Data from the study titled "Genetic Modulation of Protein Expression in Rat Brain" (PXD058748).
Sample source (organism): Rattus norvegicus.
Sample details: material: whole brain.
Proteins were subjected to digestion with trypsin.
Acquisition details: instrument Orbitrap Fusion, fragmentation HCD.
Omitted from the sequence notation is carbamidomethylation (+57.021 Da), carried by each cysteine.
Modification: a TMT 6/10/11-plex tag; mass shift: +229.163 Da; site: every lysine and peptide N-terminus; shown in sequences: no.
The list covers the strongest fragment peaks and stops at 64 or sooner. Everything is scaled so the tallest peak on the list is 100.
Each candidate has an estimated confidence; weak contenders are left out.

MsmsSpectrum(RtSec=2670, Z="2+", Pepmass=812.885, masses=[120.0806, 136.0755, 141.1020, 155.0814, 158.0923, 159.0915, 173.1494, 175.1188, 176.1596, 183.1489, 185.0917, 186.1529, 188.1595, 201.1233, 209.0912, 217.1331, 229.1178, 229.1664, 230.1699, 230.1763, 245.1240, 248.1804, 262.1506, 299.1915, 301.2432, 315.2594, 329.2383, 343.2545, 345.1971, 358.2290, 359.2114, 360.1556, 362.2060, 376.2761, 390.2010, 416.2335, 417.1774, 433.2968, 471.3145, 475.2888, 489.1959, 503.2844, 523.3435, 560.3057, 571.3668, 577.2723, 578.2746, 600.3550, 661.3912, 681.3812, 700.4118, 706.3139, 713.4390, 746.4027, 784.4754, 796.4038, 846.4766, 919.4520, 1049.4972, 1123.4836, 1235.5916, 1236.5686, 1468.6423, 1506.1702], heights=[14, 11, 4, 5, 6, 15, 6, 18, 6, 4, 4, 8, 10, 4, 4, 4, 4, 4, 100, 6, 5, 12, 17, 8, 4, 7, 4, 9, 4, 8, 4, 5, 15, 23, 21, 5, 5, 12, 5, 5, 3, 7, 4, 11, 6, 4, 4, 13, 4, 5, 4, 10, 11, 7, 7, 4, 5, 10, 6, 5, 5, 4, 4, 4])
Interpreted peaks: y1 (175.12); y2 (262.15); y4 (577.27); y5 (706.31); b1 (390.20); b2 (503.28); b3 (560.31); b6 (919.45); y1-NH3 (158.09); y2-NH3 (245.12); a1 (362.21); a2 (475.29); int. PFD (360.16); int. GPFD (417.18); int. PFDE (489.20); imm. F (120.08); imm. W (159.09); whole tag (230.17)
Rank 1: CLGPFDEWESR
ID confidence: 0.99
Modified residues: only the fixed ones
Formula: C69[13C]4H106N17[15N]O22S
Calculated monoisotopic mass: 1623.7554 Da
Intensity explained: 48%
Bond coverage: 7 of 10
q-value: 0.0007
Organism: Rattus norvegicus
Observed mass: 1623.755 Da
Order taken from the database: P4-D6, W8-E9